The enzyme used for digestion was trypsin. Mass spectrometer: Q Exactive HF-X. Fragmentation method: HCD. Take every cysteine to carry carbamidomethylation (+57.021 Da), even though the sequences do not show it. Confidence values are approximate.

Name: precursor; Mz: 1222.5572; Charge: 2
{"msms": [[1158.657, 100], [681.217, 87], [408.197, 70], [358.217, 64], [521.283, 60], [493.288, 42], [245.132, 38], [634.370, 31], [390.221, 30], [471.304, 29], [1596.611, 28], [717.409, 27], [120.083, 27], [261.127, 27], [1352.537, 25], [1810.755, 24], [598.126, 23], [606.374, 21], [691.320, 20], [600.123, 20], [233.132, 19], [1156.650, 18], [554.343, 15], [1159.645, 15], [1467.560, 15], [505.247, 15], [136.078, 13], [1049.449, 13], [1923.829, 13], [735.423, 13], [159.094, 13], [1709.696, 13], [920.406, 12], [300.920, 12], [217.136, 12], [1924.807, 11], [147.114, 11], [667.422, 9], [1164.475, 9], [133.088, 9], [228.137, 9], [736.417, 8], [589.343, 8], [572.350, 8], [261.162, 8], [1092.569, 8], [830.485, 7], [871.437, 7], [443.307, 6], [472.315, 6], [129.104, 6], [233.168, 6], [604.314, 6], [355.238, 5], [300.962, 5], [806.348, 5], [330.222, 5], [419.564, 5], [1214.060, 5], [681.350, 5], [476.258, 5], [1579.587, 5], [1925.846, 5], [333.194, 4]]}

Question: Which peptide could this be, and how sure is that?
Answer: YPFIITIEDGMDENDWDGWK (0.99)

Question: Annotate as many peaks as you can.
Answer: 120.083 imm. F | 129.104 y1-H2O+ | 136.078 imm. Y | 147.114 y1+ | 159.094 imm. W | 217.136 int PF-CO | 233.132 a2+ | 233.168 int FI-CO | 245.132 int PF | 261.127 b2+ | 261.162 int FI | 333.194 y2+ | 358.217 int PFI | 390.221 y3+ | 408.197 b3+ | 471.304 int PFII | 493.288 a4+ | 505.247 y4+ | 521.283 b4+ | 572.350 int PFIIT | 606.374 a5+ | 634.370 b5+ | 691.320 y5+ | 717.409 b6-H2O+ | 735.423 b6+ | 806.348 y6+ | 830.485 b7-H2O+ | 920.406 y7+ | 1049.449 y8+ | 1092.569 b9+ | 1164.475 y9+ | 1352.537 y11+ | 1467.560 y12+ | 1579.587 y13-NH3+ | 1596.611 y13+ | 1709.696 y14+ | 1810.755 y15+ | 1923.829 y16+

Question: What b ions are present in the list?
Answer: b2, b3, b4, b5, b6 and b9.